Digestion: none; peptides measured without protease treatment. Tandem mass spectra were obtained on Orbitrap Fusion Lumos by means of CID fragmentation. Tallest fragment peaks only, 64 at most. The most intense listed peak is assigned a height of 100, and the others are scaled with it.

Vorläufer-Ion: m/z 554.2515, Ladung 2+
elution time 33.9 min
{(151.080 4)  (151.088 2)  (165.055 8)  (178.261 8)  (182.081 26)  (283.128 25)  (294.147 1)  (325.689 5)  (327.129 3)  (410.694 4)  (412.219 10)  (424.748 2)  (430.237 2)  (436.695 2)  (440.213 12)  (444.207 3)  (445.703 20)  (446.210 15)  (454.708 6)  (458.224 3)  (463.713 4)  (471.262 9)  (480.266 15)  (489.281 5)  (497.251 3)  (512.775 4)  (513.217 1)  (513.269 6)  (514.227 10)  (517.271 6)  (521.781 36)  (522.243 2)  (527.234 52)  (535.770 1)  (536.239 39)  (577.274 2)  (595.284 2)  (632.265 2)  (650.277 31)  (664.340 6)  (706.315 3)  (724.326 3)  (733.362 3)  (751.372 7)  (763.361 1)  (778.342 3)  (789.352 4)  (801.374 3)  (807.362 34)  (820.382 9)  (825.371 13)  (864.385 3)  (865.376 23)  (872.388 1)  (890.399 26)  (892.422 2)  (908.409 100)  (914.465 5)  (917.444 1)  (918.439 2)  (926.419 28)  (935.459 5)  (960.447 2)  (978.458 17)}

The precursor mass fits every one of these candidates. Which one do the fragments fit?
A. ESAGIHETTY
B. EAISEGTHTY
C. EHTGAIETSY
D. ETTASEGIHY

Best fit: A

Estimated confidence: 99%
Interpreted peaks:
| m/z | ion |
|---|---|
| 182.081 | y1 |
| 283.128 | y2 |
| 327.129 | b4-H2O |
| 410.694 | y7²⁺ |
| 440.213 | b5-H2O |
| 446.210 | y8²⁺ |
| 454.708 | b9-H2O²⁺ |
| 458.224 | b5 |
| 463.713 | b9²⁺ |
| 513.217 | y4 |
| 577.274 | b6-H2O |
| 595.284 | b6 |
| 632.265 | y5-H2O |
| 650.277 | y5 |
| 706.315 | b7-H2O |
| 724.326 | b7 |
| 763.361 | y6 |
| 807.362 | b8-H2O |
| 820.382 | y7 |
| 825.371 | b8 |
| 908.409 | b9-H2O |
| 926.419 | b9 |
| 960.447 | y9-H2O |
| 978.458 | y9 |